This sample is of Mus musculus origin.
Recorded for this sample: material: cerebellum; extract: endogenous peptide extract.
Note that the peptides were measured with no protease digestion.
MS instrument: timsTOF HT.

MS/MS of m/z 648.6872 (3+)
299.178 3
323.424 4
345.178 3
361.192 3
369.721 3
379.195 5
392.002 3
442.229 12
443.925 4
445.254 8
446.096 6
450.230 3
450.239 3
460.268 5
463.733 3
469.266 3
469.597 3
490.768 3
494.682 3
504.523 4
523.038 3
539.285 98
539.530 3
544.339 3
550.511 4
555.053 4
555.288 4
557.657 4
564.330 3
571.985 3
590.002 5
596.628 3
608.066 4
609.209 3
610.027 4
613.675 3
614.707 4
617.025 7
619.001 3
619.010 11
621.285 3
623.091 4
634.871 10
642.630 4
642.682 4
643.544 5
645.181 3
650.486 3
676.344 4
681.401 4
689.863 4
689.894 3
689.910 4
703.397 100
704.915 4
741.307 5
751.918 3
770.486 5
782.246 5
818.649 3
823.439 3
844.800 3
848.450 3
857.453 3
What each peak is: {"345.178": "y(4)", "442.229": "y(5)", "539.285": "y(6)", "676.344": "y(7)", "555.288": "y(12)++", "823.439": "y(17)++", "299.178": "b(3)", "369.721": "b(7)++", "634.871": "b(13)++", "703.397": "b(14)++", "751.918": "b(15)++", "564.330": "b(6)-H2O", "445.254": "b(9)-NH3++", "642.682": "parent-H2O+++", "379.195": "int. PPPS"}
Proposed peptide: AARPVSRPAPPPAHPPPSAA - probable
Modified residues: none; Monoisotopic mass: 1943.0490 Da; Precursor error: -4.7 ppm; Intensity explained: 58%; Bonds covered: 7 of 19; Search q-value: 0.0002; From protein: Coiled-coil-helix-coiled-coil-helix domain containing 10 (Chchd10, Q7TNL9); Taxon: Mus musculus; Order not shown by the fragments: A1-R3, P4-R7, A9-A13, P17-A20